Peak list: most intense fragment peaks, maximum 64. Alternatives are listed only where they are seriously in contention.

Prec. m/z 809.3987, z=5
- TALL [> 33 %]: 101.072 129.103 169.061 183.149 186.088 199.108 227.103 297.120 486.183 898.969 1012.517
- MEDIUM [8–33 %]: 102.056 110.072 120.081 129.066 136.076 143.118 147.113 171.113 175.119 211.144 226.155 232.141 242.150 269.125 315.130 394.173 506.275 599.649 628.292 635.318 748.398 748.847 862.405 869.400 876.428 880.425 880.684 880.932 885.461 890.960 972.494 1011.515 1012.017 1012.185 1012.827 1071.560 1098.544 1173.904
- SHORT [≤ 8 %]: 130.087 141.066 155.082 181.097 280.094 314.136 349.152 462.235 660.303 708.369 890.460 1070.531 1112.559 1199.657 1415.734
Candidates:
  EGQPIPESGDPKGTPKSDAEPEPGNLSEKVSHLESMLR (90%)
Formula: C171H276N48O63S
Mass error: -0.5 ppm
Protein's organism: Homo sapiens
Observed mass: 4041.957 Da
Peaks accounted for: 486.183 [int. PESGD] | 898.969 [y16(2+)] | 297.120 [b3-H2O] | 101.072 [immonium Q] | 169.061 [b2-H2O] | 972.494 [y8] | 1012.017 [y18(2+)] | 269.125 [int. PGN] | 315.130 [b3] | 1071.560 [y9] | 175.119 [y1] | 748.398 [y6] | 885.461 [y7] | 635.318 [y5] | 506.275 [y4] | 599.649 [y16(3+)] | 394.173 [b4-H2O] | 628.292 [int. PKSDAE] | 102.056 [a1] | 110.072 [immonium H] | 890.960 [y16-NH3(2+) isotope] | 1199.657 [y10] | 314.136 [int. PES] | 1415.734 [y12] | 890.460 [y16-NH3(2+)] | 708.369 [y12(2+)]

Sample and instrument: Species sampled: Homo sapiens. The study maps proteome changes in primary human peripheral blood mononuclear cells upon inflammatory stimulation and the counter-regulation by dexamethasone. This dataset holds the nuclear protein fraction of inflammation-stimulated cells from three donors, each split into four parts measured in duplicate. The sample: material: peripheral blood mononuclear cells; treatment: inflammatory stimulation; extract: nuclear proteins; method: Q Exactive LC-MS/MS. The proteins were cleaved with trypsin. Fragmentation was carried out by HCD.